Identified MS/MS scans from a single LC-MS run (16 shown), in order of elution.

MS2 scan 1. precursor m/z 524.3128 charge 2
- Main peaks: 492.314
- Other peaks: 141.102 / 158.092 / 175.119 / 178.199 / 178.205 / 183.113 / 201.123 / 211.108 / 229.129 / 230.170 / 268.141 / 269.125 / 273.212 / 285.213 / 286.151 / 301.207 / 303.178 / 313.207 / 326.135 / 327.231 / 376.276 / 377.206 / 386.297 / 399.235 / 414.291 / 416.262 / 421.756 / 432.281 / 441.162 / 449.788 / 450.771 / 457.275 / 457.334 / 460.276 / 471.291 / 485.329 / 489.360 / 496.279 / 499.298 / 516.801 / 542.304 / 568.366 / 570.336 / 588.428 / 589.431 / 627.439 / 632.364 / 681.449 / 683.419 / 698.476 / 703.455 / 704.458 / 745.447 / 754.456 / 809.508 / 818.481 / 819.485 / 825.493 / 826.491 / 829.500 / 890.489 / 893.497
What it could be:
1. [TMT6plex]-ALAM[Oxidation]LQR, probability 0.85
Precursor error: +0.1 ppm; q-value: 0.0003
Peak assignments:
y1-NH3: 158.092
y1: 175.119
whole tag: 230.170
a1: 273.212
y2-NH3: 286.151
b1: 301.207
y2: 303.178
a2: 386.297
y3-NH3: 399.235
b2: 414.291
y3: 416.262
a3: 457.334
b3: 485.329
p-CH4SO^2+: 492.314
y4-CH4SO: 499.298
b4-CH4SO: 568.366
y5-CH4SO: 570.336
b4: 632.364
b5-CH4SO: 681.449
y6-CH4SO: 683.419
b5: 745.447
b6-CH4SO: 809.508

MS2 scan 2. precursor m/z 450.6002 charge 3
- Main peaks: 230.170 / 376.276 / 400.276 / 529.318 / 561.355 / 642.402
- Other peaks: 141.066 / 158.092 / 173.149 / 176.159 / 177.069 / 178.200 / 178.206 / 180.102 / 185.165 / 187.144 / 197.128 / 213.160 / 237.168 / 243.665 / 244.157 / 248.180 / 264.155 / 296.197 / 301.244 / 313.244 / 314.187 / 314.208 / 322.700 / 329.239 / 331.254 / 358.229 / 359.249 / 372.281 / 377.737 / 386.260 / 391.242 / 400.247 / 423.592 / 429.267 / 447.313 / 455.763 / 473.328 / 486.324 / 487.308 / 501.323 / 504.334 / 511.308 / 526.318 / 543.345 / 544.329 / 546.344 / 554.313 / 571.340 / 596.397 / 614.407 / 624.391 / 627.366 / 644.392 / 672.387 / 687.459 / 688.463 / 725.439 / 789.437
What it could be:
1. [TMT6plex]-VAELM[Oxidation]GQK[TMT6plex], probability 0.99
Precursor error: -0.2 ppm; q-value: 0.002; Protein: Dihydropyrimidine dehydrogenase [NADP(+)] (Dpyd, Q8CHR6); Species: Mus musculus
Peak assignments:
whole tag: 230.170
y2-NH3^2+: 244.157
a1: 301.244
b1: 329.239
y1-NH3: 359.249
a2: 372.281
y1: 376.276
b2: 400.276
p-CH4SO^3+: 429.267
y2-H2O: 486.324
y2-NH3: 487.308
a3: 501.323
y2: 504.334
b3-H2O: 511.308
b3: 529.318
y3-H2O: 543.345
y3-NH3: 544.329
y3: 561.355
a4: 614.407
b4-H2O: 624.391
b4: 642.402
y4-CH4SO: 644.392
b5-CH4SO: 725.439
b5: 789.437

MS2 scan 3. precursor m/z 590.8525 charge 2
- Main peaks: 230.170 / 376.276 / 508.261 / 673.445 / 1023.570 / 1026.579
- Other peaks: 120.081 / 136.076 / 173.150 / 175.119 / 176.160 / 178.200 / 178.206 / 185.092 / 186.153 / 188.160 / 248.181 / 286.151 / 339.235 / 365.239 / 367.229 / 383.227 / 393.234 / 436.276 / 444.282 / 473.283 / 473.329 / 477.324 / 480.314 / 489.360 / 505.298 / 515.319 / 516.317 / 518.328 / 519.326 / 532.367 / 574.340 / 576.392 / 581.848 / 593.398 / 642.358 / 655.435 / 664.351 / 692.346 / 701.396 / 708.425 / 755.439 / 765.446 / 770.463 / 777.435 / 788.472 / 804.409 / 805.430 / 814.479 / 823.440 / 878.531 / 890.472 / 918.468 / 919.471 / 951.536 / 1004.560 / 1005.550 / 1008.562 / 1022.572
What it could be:
1. [TMT6plex]-HLLDGIQR, probability 0.90
Precursor error: -1.9 ppm; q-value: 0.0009; Protein: Cysteine sulfinic acid decarboxylase (Csad, Q9DBE0); Species: Mus musculus
Peak assignments:
y1: 175.119
whole tag: 230.170
y2-NH3: 286.151
a1: 339.235
b1: 367.229
b5^2+: 383.227
y4: 473.283
b2: 480.314
p-H2O^2+: 581.848
b3: 593.398
y6: 701.396
b4: 708.425
b5: 765.446
y7: 814.479
b6: 878.531

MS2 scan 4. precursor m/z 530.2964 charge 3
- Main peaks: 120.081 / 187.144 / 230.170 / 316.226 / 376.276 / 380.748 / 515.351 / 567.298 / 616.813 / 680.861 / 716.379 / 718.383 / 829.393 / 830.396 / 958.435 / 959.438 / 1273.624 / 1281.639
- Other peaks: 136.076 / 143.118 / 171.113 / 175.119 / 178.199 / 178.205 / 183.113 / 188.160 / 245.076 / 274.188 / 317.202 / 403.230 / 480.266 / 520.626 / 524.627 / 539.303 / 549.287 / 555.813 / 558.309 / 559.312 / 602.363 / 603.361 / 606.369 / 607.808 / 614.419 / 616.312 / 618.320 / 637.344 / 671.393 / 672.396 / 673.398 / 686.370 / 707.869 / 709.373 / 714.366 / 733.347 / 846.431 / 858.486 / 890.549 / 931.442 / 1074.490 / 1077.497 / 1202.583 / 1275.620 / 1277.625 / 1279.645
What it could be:
1. [TMT6plex]-SYSFDEVRK[TMT6plex], probability 0.99
Precursor error: +0.7 ppm; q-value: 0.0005; Protein: Nicotinamide phosphoribosyltransferase (Nampt, Q99KQ4); Species: Mus musculus
Peak assignments:
F immonium: 120.081
Y immonium: 136.076
whole tag: 230.170
y3^2+: 316.226
b1: 317.202
y1: 376.276
y4^2+: 380.748
b2: 480.266
y2-NH3: 515.351
a3: 539.303
b3-H2O: 549.287
b3: 567.298
y3-NH3: 614.419
a4: 686.370
b4: 714.366
b5: 829.393
y5-NH3: 858.486
b6: 958.435

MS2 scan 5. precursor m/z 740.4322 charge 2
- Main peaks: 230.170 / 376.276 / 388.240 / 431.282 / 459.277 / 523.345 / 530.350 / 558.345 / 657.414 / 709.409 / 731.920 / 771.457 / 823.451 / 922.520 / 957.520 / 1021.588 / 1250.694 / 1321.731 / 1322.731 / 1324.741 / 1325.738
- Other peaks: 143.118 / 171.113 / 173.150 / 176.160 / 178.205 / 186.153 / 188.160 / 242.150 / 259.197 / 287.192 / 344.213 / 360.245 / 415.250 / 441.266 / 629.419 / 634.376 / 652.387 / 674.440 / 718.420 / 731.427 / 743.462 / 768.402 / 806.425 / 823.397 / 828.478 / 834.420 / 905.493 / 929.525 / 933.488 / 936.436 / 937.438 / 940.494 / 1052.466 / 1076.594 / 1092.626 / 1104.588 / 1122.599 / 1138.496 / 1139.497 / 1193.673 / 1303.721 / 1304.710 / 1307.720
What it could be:
1. [TMT6plex]-GTAVVNGEFK[TMT6plex], probability 0.99
Precursor error: -0.0 ppm; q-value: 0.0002
Peak assignments:
internal-AV-CO: 143.118
internal-AV: 171.113
whole tag: 230.170
a1: 259.197
b1: 287.192
a2: 360.245
y1: 376.276
b2: 388.240
a3: 431.282
b3-H2O: 441.266
b3: 459.277
y2: 523.345
a4: 530.350
b4: 558.345
a5: 629.419
y3-H2O: 634.376
y3: 652.387
b5: 657.414
y4: 709.409
p-H2O^2+: 731.427
p-NH3^2+: 731.920
a6: 743.462
b6: 771.457
y5-NH3: 806.425
y5: 823.451
b7: 828.478
y6-NH3: 905.493
y6: 922.520
a8: 929.525
b8-NH3: 940.494
b8: 957.520
y7: 1021.588
a9: 1076.594
y8: 1092.626
b9: 1104.588
y9: 1193.673

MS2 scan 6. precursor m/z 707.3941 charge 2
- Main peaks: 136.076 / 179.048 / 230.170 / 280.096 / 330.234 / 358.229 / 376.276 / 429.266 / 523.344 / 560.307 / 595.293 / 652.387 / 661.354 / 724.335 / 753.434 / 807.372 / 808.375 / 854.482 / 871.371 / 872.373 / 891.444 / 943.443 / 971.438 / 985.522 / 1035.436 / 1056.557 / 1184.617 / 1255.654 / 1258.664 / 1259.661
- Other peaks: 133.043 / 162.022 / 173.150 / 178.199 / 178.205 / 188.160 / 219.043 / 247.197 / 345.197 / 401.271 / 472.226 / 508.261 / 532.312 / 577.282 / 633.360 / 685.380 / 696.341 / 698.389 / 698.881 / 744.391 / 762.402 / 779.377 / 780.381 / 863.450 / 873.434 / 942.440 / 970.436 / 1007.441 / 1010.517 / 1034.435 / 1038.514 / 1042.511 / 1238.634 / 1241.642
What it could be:
1. [TMT6plex]-QAMTTEFK[TMT6plex], probability 0.99
Precursor error: -0.2 ppm; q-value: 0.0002; Protein: Serine hydroxymethyltransferase, cytosolic (Shmt1, P50431); Species: Mus musculus
Peak assignments:
whole tag: 230.170
a1: 330.234
b1: 358.229
y1: 376.276
a2: 401.271
b2: 429.266
y2: 523.344
a3: 532.312
b3: 560.307
a4: 633.360
y3: 652.387
b4: 661.354
p-H2O^2+: 698.389
p-NH3^2+: 698.881
b5-H2O: 744.391
y4: 753.434
b5: 762.402
y5: 854.482
a6: 863.450
b6-H2O: 873.434
b6: 891.444
y6: 985.522
a7: 1010.517
b7: 1038.514
y7: 1056.557

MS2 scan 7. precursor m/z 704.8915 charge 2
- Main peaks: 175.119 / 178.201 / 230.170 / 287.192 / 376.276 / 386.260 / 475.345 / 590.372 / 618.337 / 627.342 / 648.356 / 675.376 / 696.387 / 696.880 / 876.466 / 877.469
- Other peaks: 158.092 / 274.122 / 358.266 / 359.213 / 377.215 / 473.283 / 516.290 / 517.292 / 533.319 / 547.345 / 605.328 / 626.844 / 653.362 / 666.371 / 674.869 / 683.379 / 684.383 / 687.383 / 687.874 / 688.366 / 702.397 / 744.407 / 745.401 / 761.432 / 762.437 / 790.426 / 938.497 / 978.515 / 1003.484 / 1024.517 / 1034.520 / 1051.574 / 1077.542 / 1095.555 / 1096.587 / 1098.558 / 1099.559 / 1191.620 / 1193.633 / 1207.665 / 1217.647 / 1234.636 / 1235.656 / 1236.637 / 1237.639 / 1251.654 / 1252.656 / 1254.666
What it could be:
1. [TMT6plex]-GVFDLDTTRR, probability 0.99
Precursor error: +0.8 ppm; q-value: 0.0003; Protein: Probable imidazolonepropionase (Amdhd1, Q9DBA8); Species: Mus musculus
Peak assignments:
y1-NH3: 158.092
y1: 175.119
whole tag: 230.170
b1: 287.192
a2: 358.266
b2: 386.260
y4-NH3: 516.290
b4: 648.356
y6-NH3: 744.407
b5: 761.432
b6: 876.466
b9-NH3: 1217.647

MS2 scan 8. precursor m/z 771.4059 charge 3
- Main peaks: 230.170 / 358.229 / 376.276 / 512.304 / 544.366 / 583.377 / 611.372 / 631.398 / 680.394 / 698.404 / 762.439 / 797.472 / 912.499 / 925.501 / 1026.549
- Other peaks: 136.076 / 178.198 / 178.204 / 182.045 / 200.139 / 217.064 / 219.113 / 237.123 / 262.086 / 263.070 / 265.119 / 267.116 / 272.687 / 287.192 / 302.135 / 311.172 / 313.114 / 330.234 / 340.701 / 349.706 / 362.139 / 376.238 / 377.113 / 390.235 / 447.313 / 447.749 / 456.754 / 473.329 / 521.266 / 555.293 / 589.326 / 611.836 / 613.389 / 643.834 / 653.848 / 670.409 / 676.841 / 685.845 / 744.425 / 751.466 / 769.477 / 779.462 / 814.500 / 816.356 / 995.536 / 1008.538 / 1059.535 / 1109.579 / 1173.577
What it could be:
1. [TMT6plex]-GAPGVSVDM[Oxidation]NITYMSPAK[TMT6plex], probability 0.99
Precursor error: +0.0 ppm; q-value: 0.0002; Protein: Acyl-coenzyme A thioesterase 13 (Acot13, Q9CQR4); Species: Mus musculus
Peak assignments:
Y immonium: 136.076
whole tag: 230.170
internal-TY-CO: 237.123
internal-M[Oxidation]N: 262.086
internal-DM[Oxidation]: 263.070
internal-TY: 265.119
y3^2+: 272.687
b1: 287.192
internal-SVD: 302.135
a2: 330.234
b2: 358.229
internal-VDM[Oxidation]: 362.139
y1: 376.276
internal-DM[Oxidation]N: 377.113
y2: 447.313
b4: 512.304
y3: 544.366
a5: 583.377
b5: 611.372
y4-H2O: 613.389
y4: 631.398
a6: 670.409
b6-H2O: 680.394
b6: 698.404
y5-H2O: 744.425
y5: 762.439
a7: 769.477
b7-H2O: 779.462
b7: 797.472
b8: 912.499
y6: 925.501
b9-CH4SO: 995.536
y7-H2O: 1008.538
y7: 1026.549
b9: 1059.535
b10-CH4SO: 1109.579
b10: 1173.577

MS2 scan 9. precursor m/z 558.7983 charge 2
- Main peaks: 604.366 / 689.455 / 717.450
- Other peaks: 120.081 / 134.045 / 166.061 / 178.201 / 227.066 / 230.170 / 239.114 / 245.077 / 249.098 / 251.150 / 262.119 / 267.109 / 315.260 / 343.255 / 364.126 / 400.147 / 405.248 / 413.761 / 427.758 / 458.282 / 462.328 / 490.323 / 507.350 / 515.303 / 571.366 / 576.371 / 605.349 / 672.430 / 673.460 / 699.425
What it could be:
1. [TMT6plex]-LFNIHED, probability 0.99
Precursor error: +0.6 ppm; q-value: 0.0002
Peak assignments:
F immonium: 120.081
y1: 134.045
whole tag: 230.170
internal-HE-CO: 239.114
y2-H2O: 245.077
internal-HE-H2O: 249.098
internal-IH: 251.150
internal-FN: 262.119
internal-HE: 267.109
a1: 315.260
b1: 343.255
y3: 400.147
b5^2+: 427.758
a2: 462.328
b2: 490.323
a3: 576.371
b3: 604.366
a4: 689.455
b4: 717.450

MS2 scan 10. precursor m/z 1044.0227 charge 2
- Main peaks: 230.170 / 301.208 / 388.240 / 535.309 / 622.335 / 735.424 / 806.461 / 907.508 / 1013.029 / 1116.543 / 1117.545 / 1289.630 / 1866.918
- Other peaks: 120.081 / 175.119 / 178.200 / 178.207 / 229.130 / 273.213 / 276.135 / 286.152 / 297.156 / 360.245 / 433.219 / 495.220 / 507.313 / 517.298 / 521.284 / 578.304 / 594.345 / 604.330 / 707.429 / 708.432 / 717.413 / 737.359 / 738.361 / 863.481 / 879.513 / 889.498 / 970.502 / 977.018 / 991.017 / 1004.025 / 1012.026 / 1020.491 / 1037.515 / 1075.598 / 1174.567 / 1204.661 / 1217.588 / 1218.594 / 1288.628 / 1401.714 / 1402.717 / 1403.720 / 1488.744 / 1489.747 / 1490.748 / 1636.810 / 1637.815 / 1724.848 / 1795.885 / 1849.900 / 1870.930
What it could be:
1. [TMT6plex]-ASFSLATPAQM[Oxidation]DTAFQR, probability 0.95
Precursor error: -2.3 ppm; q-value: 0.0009; Protein: Kynurenine/alpha-aminoadipate aminotransferase, mitochondrial (Aadat, Q9WVM8); Species: Mus musculus
Peak assignments:
F immonium: 120.081
y1: 175.119
whole tag: 230.170
a1: 273.213
internal-FQ: 276.135
y2-NH3: 286.152
internal-PAQ: 297.156
b1: 301.208
a2: 360.245
b2: 388.240
y3-NH3: 433.219
a3: 507.313
b3-H2O: 517.298
y4: 521.284
b3: 535.309
a4: 594.345
b4-H2O: 604.330
b4: 622.335
a5: 707.429
b5-H2O: 717.413
b5: 735.424
y6: 737.359
b6: 806.461
a7: 879.513
b7-H2O: 889.498
b7: 907.508
p-CH4SO^2+: 1012.026
b9: 1075.598
y10-CH4SO: 1116.543
y10-CH4SO iso1: 1117.545
y11-CH4SO: 1217.588
y12-CH4SO: 1288.628
y13-CH4SO: 1401.714
y14-CH4SO: 1488.744
b14: 1637.815

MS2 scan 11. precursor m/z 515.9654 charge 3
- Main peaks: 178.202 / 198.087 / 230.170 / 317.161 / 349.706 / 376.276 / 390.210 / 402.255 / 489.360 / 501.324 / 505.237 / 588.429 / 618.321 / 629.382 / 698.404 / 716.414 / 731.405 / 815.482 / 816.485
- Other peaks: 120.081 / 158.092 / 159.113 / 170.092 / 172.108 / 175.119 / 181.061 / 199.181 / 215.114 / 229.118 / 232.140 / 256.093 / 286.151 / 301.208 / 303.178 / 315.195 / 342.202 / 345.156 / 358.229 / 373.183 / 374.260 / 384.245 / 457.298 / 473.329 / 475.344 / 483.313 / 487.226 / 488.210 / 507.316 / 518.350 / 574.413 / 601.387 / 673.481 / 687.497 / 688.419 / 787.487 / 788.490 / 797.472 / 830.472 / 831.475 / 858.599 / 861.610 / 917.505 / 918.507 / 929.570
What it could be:
1. [TMT6plex]-ATVQSVLLDSAGR, probability 0.99
Precursor error: +1.2 ppm; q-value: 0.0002; Protein: All-trans-retinol 13,14-reductase (Retsat, Q64FW2); Species: Mus musculus
Peak assignments:
y1-NH3: 158.092
y1: 175.119
y2-NH3: 215.114
internal-LD: 229.118
whole tag: 230.170
y2: 232.140
y3-NH3: 286.151
b1: 301.208
y3: 303.178
internal-LLD: 342.202
y4-NH3: 373.183
a2: 374.260
b2-H2O: 384.245
y4: 390.210
b2: 402.255
a3: 473.329
b3-H2O: 483.313
y5-H2O: 487.226
y5-NH3: 488.210
b3: 501.324
y5: 505.237
a4: 601.387
y6: 618.321
b4: 629.382
a5: 688.419
b5-H2O: 698.404
b5: 716.414
y7: 731.405
a6: 787.487
b6-H2O: 797.472
b6: 815.482
y8: 830.472
y9: 917.505

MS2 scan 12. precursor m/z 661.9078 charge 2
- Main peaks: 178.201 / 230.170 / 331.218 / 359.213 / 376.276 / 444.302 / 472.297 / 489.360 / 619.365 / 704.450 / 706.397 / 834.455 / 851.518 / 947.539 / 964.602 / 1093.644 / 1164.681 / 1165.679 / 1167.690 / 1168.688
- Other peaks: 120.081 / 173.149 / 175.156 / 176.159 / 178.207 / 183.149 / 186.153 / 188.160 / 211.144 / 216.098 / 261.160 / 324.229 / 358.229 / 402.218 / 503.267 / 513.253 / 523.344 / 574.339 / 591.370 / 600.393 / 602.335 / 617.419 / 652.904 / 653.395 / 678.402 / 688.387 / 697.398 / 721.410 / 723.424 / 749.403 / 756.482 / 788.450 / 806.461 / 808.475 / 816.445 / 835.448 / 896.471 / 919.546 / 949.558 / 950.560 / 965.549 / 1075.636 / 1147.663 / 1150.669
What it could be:
1. [TMT6plex]-ELFSQIK[TMT6plex], probability 0.99
Precursor error: -0.1 ppm; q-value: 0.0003; Protein: Thiol S-methyltransferase TMT1B (Tmt1b, Q9DD20); Species: Mus musculus
Peak assignments:
F immonium: 120.081
internal-SQ: 216.098
whole tag: 230.170
internal-LF: 261.160
a1: 331.218
b1: 359.213
y1: 376.276
a2: 444.302
b2: 472.297
y2: 489.360
a3: 591.370
y3-NH3: 600.393
y3: 617.419
b3: 619.365
p-H2O^2+: 652.904
p-NH3^2+: 653.395
a4: 678.402
b4-H2O: 688.387
y4: 704.450
b4: 706.397
a5: 806.461
b5-H2O: 816.445
b5: 834.455
y5: 851.518
a6: 919.546
b6: 947.539
y6: 964.602

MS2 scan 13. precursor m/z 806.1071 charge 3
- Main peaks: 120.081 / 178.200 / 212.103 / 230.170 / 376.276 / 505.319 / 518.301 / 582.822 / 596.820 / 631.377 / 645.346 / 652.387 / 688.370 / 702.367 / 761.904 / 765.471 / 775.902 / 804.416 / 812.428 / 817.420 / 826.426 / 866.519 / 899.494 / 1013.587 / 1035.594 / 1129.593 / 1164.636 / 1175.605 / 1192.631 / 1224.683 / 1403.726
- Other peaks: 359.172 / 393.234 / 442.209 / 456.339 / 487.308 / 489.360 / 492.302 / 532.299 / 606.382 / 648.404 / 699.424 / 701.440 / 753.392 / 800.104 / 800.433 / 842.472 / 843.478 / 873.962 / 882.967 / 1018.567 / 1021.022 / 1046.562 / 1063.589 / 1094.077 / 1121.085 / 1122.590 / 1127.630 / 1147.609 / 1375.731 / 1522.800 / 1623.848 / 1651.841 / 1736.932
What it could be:
1. [TMT6plex]-YVRPGGGFEPNFTLFEK[TMT6plex], probability 0.99
Precursor error: +0.1 ppm; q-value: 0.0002; Protein: Glutathione peroxidase 1 (Gpx1, P11352); Species: Mus musculus
Peak assignments:
F immonium: 120.081
internal-PN: 212.103
whole tag: 230.170
internal-PNF: 359.172
y1: 376.276
b1: 393.234
y2-H2O: 487.308
b2: 492.302
y2: 505.319
b8^2+: 532.299
b9^2+: 596.820
b3-NH3: 631.377
b10^2+: 645.346
b3: 648.404
y3: 652.387
b11^2+: 702.367
y4: 765.471
b12^2+: 775.902
p-H2O^3+: 800.104
p-NH3^3+: 800.433
b13-H2O^2+: 817.420
b13^2+: 826.426
b6-NH3: 842.472
y5: 866.519
b14-H2O^2+: 873.962
b14^2+: 882.967
b7-NH3: 899.494
y6: 1013.587
b16^2+: 1021.022
a8: 1035.594
b8-NH3: 1046.562
b8: 1063.589
y7: 1127.630
a9: 1164.636
b9-NH3: 1175.605
b9: 1192.631
y8: 1224.683
a11: 1375.731
b11: 1403.726
a13: 1623.848
b13: 1651.841

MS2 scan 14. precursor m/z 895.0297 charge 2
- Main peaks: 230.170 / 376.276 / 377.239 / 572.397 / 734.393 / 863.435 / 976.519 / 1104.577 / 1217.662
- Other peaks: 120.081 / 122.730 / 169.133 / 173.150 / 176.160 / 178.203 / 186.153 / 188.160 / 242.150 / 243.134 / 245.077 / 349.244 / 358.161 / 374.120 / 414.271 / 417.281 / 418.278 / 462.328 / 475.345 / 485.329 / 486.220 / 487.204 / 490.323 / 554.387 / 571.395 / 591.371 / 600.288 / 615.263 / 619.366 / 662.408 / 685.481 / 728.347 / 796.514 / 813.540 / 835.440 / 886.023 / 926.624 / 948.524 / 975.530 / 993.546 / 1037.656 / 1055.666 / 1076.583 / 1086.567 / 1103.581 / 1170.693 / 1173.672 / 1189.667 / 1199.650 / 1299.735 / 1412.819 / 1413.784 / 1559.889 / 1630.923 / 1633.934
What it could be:
1. [TMT6plex]-FIEDELQIPVK[TMT6plex], probability 0.99
Precursor error: +0.5 ppm; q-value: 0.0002; Protein: Adenylosuccinate synthetase isozyme 2 (Adss2, P46664); Species: Mus musculus
Peak assignments:
F immonium: 120.081
whole tag: 230.170
internal-LQ: 242.150
internal-IE: 243.134
internal-ED: 245.077
a1: 349.244
internal-IED: 358.161
internal-EDE: 374.120
y1: 376.276
b1: 377.239
a2: 462.328
y2: 475.345
internal-DELQ: 486.220
internal-IEDE: 487.204
b2: 490.323
y3-H2O: 554.387
y3: 572.397
a3: 591.371
b3: 619.366
y4: 685.481
b4: 734.393
y5-NH3: 796.514
y5: 813.540
a5: 835.440
b5: 863.435
p-H2O^2+: 886.023
y6: 926.624
a6: 948.524
b6: 976.519
y7-H2O: 1037.656
y7: 1055.666
a7: 1076.583
b7-H2O: 1086.567
b7: 1104.577
y8: 1170.693
a8: 1189.667
b8-H2O: 1199.650
b8: 1217.662
y9: 1299.735
y10: 1412.819
b10: 1413.784

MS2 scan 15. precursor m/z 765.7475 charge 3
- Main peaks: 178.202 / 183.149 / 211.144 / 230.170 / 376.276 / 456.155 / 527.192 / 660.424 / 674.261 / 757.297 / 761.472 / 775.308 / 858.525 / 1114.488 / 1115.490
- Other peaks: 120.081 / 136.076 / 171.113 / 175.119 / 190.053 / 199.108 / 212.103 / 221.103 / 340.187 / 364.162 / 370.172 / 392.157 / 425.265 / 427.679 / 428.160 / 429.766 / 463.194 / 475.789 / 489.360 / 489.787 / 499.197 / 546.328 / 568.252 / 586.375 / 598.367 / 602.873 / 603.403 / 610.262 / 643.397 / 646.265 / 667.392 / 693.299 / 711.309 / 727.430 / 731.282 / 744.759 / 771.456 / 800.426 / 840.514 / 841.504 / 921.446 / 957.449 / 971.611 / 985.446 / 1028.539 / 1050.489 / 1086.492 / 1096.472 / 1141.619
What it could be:
1. [Acetyl]-M[Oxidation]EHAFTPLEPLLPTGNLK[TMT6plex], probability 0.99
Precursor error: +1.0 ppm; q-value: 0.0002; Protein: Thiamine pyrophosphokinase 1 (Tpk1, Q9R0M5); Species: Mus musculus
Peak assignments:
F immonium: 120.081
internal-TP-CO: 171.113
internal-PL-CO: 183.149
b1: 190.053
internal-TP: 199.108
internal-PL: 211.144
whole tag: 230.170
internal-PLE: 340.187
internal-PTGN: 370.172
y1: 376.276
b3-CH4SO: 392.157
b7-H2O^2+: 427.679
a3: 428.160
y6^2+: 429.766
b3: 456.155
b4-CH4SO: 463.194
y2: 489.360
a4: 499.197
b4: 527.192
y3-NH3: 586.375
y3: 603.403
b5-CH4SO: 610.262
y4-NH3: 643.397
a5: 646.265
y4: 660.424
b5: 674.261
b6-CH4SO: 711.309
b6-H2O: 757.297
y5: 761.472
b6: 775.308
y6-H2O: 840.514
y6-NH3: 841.504
y6: 858.525
b8-CH4SO: 921.446
a8: 957.449
y7: 971.611
b8: 985.446
b9-CH4SO: 1050.489
a9: 1086.492
b9-H2O: 1096.472
b9: 1114.488
b9 iso1: 1115.490

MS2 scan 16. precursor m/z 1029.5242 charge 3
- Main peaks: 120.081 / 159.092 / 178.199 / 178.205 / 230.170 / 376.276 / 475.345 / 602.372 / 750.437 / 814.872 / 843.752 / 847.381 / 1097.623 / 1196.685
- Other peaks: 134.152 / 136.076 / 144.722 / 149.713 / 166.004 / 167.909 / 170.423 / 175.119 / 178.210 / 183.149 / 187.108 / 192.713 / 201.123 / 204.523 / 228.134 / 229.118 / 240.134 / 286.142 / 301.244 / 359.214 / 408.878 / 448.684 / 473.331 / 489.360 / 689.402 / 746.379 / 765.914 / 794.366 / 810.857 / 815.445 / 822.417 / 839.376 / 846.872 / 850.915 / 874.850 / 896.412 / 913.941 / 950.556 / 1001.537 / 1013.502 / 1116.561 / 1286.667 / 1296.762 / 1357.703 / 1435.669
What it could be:
1. [TMT6plex]-EM[Oxidation]EEFVQSSGEHGVVVFSLGSMVK[TMT6plex], probability 0.90
Precursor error: +0.1 ppm; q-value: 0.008
Peak assignments:
F immonium: 120.081
whole tag: 230.170
b1: 359.214
y1: 376.276
y2: 475.345
y11-NH3^2+: 689.402
y5: 750.437
b13^2+: 846.872
b14^2+: 896.412
y7: 950.556
y8: 1097.623
y9: 1196.685

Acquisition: Biological source: Mus musculus. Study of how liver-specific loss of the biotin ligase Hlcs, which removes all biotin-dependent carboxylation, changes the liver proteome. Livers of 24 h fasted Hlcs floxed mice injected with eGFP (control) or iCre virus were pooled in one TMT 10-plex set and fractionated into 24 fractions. Sample details: run type: fraction series; material: liver; genotype: Hlcs floxed; time: 24 h fasted; tmt mix: eGFP-injected control and iCre-injected Hlcs liver knockout; fraction: 4. Cleaved with trypsin. The peptide ions were fragmented by HCD; the mass spectrometer was Orbitrap Fusion Lumos.